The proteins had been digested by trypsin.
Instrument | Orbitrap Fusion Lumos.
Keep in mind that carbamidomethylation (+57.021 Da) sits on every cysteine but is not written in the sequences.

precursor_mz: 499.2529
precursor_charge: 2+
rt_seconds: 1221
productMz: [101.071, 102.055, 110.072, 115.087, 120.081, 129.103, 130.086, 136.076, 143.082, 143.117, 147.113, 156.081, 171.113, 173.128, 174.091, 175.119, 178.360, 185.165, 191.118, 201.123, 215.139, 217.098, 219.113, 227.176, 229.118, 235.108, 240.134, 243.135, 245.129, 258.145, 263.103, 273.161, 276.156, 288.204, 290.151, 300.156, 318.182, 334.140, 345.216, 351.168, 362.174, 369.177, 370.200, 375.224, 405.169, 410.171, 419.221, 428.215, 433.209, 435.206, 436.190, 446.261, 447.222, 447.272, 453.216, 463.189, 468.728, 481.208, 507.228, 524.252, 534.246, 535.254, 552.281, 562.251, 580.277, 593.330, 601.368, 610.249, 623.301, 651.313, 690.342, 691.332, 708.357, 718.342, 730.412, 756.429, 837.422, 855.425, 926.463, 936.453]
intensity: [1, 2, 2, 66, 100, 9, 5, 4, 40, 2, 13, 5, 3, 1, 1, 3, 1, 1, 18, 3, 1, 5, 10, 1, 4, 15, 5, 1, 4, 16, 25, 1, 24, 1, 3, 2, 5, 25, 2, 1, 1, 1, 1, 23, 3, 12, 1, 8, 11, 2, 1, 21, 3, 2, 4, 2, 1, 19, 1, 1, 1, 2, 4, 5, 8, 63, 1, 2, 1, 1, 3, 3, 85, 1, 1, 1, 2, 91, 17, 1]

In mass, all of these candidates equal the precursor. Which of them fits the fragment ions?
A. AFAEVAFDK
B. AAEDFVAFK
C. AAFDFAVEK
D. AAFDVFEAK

C

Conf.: high
Peak labels:
| m/z | ion |
|---|---|
| 102.055 | imm. E |
| 115.087 | a2 |
| 120.081 | imm. F |
| 129.103 | y1-H2O |
| 130.086 | y1-NH3 |
| 143.082 | b2 |
| 143.117 | int. AV-CO |
| 147.113 | y1 |
| 171.113 | int. AV |
| 191.118 | int. AF-CO |
| 201.123 | int. VE-CO |
| 219.113 | int. AF |
| 229.118 | int. VE |
| 235.108 | int. FD-CO |
| 258.145 | y2-H2O |
| 263.103 | int. FD |
| 276.156 | y2 |
| 290.151 | b3 |
| 300.156 | int. AVE |
| 318.182 | int. FAV |
| 334.140 | int. AFD |
| 375.224 | y3 |
| 410.171 | int. FDF |
| 428.215 | y7++ |
| 433.209 | int. DFAV |
| 446.261 | y4 |
| 447.222 | int. FAVE |
| 481.208 | int. AFDF |
| 593.330 | y5 |
| 690.342 | y6-H2O |
| 691.332 | y6-NH3 |
| 708.357 | y6 |
| 837.422 | y7-H2O |
| 855.425 | y7 |
| 926.463 | y8 |